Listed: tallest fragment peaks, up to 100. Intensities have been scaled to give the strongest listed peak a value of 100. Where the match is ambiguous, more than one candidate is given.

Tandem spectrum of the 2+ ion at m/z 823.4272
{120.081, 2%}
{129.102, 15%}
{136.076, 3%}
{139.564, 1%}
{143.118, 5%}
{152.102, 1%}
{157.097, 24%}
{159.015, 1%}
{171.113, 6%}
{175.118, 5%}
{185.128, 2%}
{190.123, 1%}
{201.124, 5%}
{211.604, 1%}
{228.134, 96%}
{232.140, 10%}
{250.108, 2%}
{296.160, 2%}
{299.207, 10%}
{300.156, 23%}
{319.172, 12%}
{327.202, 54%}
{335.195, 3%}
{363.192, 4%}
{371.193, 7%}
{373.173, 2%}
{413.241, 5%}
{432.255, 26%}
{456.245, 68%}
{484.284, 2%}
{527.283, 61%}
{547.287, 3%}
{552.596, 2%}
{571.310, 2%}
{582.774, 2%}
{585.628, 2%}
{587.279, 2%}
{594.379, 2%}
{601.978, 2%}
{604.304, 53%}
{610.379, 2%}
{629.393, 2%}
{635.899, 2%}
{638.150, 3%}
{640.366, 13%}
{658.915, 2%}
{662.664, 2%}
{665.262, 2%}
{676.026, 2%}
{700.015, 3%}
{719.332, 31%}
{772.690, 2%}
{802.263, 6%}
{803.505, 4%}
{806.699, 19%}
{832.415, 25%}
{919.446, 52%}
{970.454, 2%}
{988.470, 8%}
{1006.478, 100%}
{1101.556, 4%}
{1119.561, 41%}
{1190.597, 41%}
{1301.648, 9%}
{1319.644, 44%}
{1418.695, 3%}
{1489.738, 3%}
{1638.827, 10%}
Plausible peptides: {"[Carbamyl]-LAVEALSSLDGDLSGR": "strong, 90%"}
Mods: carbamylation on the N-terminus; Error: +4.8 ppm; Matched intensity: 89%; Protein match: Creatine kinase B-type (Ckb, P07335); Measured neutral mass: 1644.840 Da
Marked peaks:
129.102	a1
143.118	int(AV-CO)
157.097	b1
171.113	int(AV)
175.118	y1
185.128	int(AL)
201.124	int(LS)
228.134	b2
232.140	y2
299.207	a3
300.156	int(AVE)
319.172	y3
327.202	b3
371.193	int(AVEA)
373.173	int(SLDG)
413.241	int(VEAL)
432.255	y4
456.245	b4
527.283	b5
547.287	y5
587.279	y6-NH3
604.304	y6
640.366	b6
719.332	y7
832.415	y8
919.446	y9
988.470	y10-H2O
1006.478	y10
1101.556	y11-H2O
1119.561	y11
1190.597	y12
1319.644	y13
1489.738	y15

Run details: Origin (species): Rattus norvegicus. Digestion was done with trypsin. What were the spectra measured on? Q Exactive.